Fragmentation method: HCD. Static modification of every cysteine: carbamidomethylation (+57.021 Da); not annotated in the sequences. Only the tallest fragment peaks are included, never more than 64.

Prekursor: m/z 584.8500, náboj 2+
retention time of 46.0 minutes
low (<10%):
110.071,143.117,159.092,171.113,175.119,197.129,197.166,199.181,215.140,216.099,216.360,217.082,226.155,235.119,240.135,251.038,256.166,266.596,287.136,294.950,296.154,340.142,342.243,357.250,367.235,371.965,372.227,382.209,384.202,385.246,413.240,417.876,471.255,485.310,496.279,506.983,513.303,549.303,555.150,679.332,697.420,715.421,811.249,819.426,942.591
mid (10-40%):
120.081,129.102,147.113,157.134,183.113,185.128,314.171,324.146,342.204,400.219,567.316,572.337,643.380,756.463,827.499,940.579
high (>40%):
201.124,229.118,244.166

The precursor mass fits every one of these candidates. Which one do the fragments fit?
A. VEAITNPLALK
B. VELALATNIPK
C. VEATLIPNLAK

B - VELALATNIPK. Tally of matched b and y ions: 5 for A, 11 for B and 3 for C.

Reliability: very high
Identified fragments:
129.102: y1-H2O
147.113: y1
157.134: internal-LA-CO
185.128: internal-LA
201.124: a2
216.099: internal-TN
226.155: y2-H2O
229.118: b2
244.166: y2
256.166: internal-ALA
287.136: internal-ATN
314.171: internal-ELA
342.204: b3
357.250: y3
385.246: a4
400.219: internal-LATN
413.240: b4
572.337: y5
643.380: y6
756.463: y7
827.499: y8
940.579: y9